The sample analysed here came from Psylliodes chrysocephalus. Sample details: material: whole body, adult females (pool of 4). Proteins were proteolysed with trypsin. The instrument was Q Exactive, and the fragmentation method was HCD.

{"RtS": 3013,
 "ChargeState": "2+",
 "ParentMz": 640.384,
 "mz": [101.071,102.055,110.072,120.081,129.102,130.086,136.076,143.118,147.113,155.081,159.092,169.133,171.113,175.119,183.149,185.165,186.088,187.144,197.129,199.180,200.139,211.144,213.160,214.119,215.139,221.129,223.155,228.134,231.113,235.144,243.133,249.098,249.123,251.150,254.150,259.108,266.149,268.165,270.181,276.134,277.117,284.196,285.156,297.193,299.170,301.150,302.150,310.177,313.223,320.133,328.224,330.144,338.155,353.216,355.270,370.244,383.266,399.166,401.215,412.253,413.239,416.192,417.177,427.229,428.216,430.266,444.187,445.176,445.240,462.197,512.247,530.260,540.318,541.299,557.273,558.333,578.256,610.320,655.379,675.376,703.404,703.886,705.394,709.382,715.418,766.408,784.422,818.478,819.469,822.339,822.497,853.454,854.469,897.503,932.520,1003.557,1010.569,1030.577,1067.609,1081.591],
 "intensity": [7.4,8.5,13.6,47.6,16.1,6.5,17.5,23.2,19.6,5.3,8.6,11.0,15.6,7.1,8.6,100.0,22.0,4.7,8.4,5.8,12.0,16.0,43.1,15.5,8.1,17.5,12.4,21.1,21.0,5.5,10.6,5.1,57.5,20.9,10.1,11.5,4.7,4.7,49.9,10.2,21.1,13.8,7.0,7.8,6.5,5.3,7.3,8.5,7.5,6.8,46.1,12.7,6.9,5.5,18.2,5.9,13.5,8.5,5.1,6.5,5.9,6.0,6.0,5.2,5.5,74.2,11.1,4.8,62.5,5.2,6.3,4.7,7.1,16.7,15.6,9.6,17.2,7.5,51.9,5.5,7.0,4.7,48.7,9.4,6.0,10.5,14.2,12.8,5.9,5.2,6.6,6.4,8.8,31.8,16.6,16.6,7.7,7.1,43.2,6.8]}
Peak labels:
mz,ion
147.113,y1 +K
445.240,y4 +PSN
655.379,y6 +PL
784.422,y7 +E
897.503,y8 +L
1067.609,y10 +GI
213.160,b2 +VI
270.181,b3 +G
383.266,b4 +I
129.102,y1-H2O
130.086,y1-NH3
427.229,y4-H2O
428.216,y4-NH3
540.318,y5-H2O
541.299,y5-NH3
766.408,y7-H2O
185.165,a2
355.270,a4
284.196,IGI internal
413.239,GILE internal
102.055,imm(E)
Best hit: VIGILEPLPSNK [high]
Formula: C59H102N14O17 | Theoretical neutral mass: 1278.7547 Da | Matched intensity: 35% | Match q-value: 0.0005 | Source protein: Elongation factor G, mitochondrial (PSYICH_LOCUS13301, A0A9P0DBA2) | Protein positions: 543-554 | Precursor neutral mass: 1278.753 Da